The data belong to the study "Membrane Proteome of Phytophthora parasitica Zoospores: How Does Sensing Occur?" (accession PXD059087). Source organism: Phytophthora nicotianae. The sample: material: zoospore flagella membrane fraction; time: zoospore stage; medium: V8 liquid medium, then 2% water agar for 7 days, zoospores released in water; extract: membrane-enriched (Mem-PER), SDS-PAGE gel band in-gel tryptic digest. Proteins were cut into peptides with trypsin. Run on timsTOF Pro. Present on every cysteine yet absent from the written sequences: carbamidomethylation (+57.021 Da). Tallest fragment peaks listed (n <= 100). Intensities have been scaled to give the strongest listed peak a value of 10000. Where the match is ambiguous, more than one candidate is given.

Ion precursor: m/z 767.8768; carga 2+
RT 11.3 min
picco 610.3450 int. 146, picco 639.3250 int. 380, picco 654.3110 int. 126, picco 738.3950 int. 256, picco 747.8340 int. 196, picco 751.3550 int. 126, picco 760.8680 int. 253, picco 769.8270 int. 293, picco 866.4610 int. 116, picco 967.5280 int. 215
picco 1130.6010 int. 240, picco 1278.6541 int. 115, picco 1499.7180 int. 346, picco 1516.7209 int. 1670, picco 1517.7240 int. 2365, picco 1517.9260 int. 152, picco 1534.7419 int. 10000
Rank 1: QEFYTQQHNLAR 90%
Modifications: none; Theoretical neutral mass: 1533.7324 Da; Backbone bonds with an ion: 4 of 11
Assigned peaks:
610.35	y5
639.33	y10^2+
738.40	y6
866.46	y7
1534.74	prec